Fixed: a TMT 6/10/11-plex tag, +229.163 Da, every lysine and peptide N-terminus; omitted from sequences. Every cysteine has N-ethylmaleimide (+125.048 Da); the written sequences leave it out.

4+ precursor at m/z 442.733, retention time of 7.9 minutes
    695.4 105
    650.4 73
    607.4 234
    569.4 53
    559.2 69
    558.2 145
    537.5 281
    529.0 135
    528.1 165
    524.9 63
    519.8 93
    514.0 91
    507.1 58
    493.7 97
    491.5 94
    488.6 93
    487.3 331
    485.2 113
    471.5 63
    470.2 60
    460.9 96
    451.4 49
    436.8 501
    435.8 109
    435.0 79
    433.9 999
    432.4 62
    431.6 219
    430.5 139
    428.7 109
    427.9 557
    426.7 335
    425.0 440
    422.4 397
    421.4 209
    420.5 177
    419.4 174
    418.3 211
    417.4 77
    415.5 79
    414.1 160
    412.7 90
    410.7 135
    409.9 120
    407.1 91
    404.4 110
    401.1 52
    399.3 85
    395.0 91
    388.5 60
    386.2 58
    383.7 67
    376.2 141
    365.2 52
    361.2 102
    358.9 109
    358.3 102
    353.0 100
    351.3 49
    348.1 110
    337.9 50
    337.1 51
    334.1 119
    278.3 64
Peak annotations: 361.2 = y2, 418.3 = y3, 420.5 = y7^2+, 537.5 = y9^2+, 427.9 = y11^3+, 358.3 = b1, 487.3 = b2, 695.4 = b4, 607.4 = b9^2+
Sequence: QEAHPHGLNHGWR (firm)
Modifications: only the fixed ones
Elemental formula: C75[13C]4H115N26[15N]O20
Share of listed intensity explained: 22%
Backbone bonds with an ion: 7 of 12
Precursor neutral mass: 1766.903 Da

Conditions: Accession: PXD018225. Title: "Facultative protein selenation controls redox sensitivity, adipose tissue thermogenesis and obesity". organism=Mus musculus. Protease used: trypsin. Instrument used: LTQ Orbitrap Velos. Fragmentation used: CID. Fragments were measured at unit resolution, so match them within 0.5 m/z.